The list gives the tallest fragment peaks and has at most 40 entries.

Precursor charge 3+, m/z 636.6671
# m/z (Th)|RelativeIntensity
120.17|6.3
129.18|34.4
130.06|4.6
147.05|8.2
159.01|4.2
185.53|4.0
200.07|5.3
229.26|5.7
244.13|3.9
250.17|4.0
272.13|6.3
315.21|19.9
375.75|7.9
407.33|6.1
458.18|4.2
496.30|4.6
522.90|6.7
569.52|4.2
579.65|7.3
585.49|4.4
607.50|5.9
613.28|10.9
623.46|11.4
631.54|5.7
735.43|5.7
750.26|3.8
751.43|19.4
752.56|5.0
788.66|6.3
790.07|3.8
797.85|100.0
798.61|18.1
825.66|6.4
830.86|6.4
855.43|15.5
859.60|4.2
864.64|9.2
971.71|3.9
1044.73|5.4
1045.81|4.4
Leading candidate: AKDPREAFEIQSEFLK
Confidence in the match: 99%
Mods: none
Monoisotopic mass: 1906.9789 Da
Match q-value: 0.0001
Peak identities:
120.17 immonium F
129.18 y1-H2O
147.05 y1
200.07 b2
315.21 b3
407.33 y3
522.90 b9^2+
579.65 b10^2+
613.28 y15^3+
623.46 y5
751.43 y6 or b13^2+
797.85 y13^2+
855.43 y14^2+
864.64 y7
1044.73 b9
1045.81 b9 M+1

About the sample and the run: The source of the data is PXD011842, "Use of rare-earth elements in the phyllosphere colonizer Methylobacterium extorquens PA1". Species sampled: Methylorubrum extorquens PA1. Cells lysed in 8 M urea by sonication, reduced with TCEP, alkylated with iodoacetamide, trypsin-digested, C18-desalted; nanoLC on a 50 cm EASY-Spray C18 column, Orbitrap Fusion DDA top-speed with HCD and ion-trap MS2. Digestion enzyme: trypsin. Mass spectrometer Orbitrap Fusion, fragmentation HCD. Fragment masses are of low resolution, good to about 0.5 m/z.